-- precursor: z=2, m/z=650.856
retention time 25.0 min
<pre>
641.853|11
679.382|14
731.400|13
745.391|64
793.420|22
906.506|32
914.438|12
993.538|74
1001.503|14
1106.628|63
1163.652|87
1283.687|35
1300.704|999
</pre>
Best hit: HGISLNYEVLR
Match confidence: very high
Modified residues: none; Explained intensity: 91%; Bond coverage: 7 of 10; Neutral mass: 1299.697 Da; Residues the ladder does not order: Y7-E8, V9-R11
Ion assignments:
<pre>
641.853|11 [prec-H2O(2+)]
679.382|14 [y5]
731.400|13 [none]
745.391|64 [none]
793.420|22 [y6]
906.506|32 [y7]
914.438|12 [b8]
993.538|74 [y8]
1001.503|14 [none]
1106.628|63 [y9]
1163.652|87 [y10]
1283.687|35 [none]
1300.704|999 [prec]
</pre>

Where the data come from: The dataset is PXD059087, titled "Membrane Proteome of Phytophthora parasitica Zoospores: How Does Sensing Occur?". Source organism: Phytophthora nicotianae. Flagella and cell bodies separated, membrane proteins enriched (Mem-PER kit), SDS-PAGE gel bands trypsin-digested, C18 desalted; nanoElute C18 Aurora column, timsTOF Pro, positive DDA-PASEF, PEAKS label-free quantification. Peptides were generated by digestion with trypsin. Mass spectrometer used: timsTOF Pro.